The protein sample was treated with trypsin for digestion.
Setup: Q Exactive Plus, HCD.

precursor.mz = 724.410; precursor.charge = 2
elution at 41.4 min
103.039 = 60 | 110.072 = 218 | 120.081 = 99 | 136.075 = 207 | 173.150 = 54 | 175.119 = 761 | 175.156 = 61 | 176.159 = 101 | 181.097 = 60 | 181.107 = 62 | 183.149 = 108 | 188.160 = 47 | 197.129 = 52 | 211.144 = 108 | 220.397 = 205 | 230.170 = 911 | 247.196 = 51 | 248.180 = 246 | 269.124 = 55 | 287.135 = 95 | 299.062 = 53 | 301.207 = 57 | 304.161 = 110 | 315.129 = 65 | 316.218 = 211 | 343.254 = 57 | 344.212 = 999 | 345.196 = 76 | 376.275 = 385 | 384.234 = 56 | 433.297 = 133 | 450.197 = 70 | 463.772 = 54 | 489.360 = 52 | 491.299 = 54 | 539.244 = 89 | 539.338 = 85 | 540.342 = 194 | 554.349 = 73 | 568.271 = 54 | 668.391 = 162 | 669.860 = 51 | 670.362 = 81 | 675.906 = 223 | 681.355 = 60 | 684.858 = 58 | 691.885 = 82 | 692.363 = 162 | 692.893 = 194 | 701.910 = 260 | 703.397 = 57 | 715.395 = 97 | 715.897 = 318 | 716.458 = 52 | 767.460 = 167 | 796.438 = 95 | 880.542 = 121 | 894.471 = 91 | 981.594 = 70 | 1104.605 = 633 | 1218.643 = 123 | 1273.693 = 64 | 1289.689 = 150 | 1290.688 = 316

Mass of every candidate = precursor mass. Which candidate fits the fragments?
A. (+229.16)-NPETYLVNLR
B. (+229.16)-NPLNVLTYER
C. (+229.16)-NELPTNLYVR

Best fit: B

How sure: 0.99
Fragment ions: 175.119 (y1), 304.161 (y2), 568.271 (y4), 681.355 (y5), 894.471 (y7), 1104.605 (y9), 344.212 (b1), 554.349 (b3), 668.391 (b4), 767.460 (b5), 880.542 (b6), 981.594 (b7), 1273.693 (b9), 287.135 (y2-NH3), 450.197 (y3-NH3), 316.218 (a1), 715.395 (precursor-H2O²⁺), 715.897 (precursor-NH3²⁺), 183.149 (internal PL-CO), 211.144 (internal PL), 136.075 (imm(Y)), 230.170 (cleaved tag)